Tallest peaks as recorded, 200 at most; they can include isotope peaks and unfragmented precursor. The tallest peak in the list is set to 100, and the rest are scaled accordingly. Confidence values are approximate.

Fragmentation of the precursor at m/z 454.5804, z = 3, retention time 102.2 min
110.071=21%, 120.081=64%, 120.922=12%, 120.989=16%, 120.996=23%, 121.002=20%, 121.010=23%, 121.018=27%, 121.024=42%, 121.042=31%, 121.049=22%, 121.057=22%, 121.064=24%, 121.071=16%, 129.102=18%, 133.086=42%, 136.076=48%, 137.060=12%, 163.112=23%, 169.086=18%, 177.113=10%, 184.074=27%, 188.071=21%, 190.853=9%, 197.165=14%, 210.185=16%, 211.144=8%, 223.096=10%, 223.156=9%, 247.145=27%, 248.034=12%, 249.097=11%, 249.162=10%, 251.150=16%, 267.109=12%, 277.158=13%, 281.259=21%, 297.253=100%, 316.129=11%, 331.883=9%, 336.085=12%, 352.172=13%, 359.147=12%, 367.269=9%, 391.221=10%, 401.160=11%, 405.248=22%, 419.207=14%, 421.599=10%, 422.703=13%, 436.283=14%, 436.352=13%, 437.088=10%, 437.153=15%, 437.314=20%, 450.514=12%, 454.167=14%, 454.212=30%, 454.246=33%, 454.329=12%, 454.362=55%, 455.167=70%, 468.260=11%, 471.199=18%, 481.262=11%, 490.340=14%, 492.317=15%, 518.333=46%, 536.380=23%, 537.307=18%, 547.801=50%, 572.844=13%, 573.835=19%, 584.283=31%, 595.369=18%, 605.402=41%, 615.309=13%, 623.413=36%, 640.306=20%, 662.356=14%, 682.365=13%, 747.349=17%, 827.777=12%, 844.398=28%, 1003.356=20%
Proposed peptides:
#1 KIYLPYLHEW, 99%
Modified residues: none
Formula: C69H96N14O15
Precursor mass error: +1.0 ppm
Intensity explained: 15%
Cleavages seen: 5 of 9
Organism: Homo sapiens
Measured neutral mass: 1360.719 Da
Order taken from the database: K1-Y3, H8-W10
What each peak is: immonium H at 110.07, immonium Y at 136.08, y2-18 at 316.13, b3 at 405.25, y6^2 at 422.70, y3 at 471.20, a4 at 490.34, b4 at 518.33, y4 at 584.28, y5 at 747.35, y6 at 844.40

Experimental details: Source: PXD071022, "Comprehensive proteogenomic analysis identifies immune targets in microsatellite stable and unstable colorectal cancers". Origin (species): Homo sapiens. Digestion enzyme: none used. The experiment used Orbitrap Ascend as its mass spectrometer.